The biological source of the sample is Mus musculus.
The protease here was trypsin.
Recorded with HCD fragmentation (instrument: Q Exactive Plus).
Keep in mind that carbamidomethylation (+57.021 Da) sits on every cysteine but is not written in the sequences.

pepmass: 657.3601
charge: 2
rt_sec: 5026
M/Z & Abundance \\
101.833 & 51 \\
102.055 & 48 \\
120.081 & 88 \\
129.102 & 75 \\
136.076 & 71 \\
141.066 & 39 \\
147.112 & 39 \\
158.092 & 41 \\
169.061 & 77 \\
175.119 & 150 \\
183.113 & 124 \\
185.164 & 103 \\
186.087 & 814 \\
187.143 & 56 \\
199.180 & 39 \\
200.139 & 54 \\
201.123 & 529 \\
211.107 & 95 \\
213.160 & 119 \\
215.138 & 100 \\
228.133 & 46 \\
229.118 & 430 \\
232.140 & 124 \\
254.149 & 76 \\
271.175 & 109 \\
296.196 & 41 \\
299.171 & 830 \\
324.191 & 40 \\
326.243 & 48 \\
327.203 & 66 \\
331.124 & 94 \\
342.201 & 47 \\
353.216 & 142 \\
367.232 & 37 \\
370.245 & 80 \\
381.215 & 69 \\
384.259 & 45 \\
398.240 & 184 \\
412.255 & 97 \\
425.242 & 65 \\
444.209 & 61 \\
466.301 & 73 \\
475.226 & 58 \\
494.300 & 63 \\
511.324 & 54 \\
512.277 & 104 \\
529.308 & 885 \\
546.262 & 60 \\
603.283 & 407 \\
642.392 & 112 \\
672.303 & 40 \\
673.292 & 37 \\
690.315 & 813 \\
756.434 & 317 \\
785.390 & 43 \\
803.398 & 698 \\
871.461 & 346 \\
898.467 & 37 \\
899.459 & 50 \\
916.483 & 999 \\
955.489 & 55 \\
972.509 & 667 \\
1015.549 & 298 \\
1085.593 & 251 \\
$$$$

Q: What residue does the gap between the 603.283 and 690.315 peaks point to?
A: gap=87.032; residue=serine (S); residue mass=87.032

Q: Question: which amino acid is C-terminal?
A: It is arginine (R).

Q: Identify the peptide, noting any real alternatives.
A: ANLVLLSGANEGR
Confidence: 0.99

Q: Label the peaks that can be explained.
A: imm(E) 102.055, a2 158.092, b2-NH3 169.061, y1 175.119, int(LS-H2O) 183.113, int(LV-CO) 185.164, b2 186.087, int(NL-CO) 200.139, int(LS) 201.123, int(LV) 213.160, int(NL) 228.133, y2 232.140, a3 271.175, b3 299.171, int(LVL) 326.243, int(NLV) 327.203, a4 370.245, b4-NH3 381.215, b4 398.240, y4 475.226, b5-NH3 494.300, b5 511.324, y5 546.262, y6 603.283, y7-H2O 672.303, y7-NH3 673.292, y7 690.315, y8-H2O 785.390, y8 803.398, y9-H2O 898.467, y9-NH3 899.459, y9 916.483, y10 1015.549

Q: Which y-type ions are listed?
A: y1, y2, y4, y5, y6, y7, y8, y9 and y10.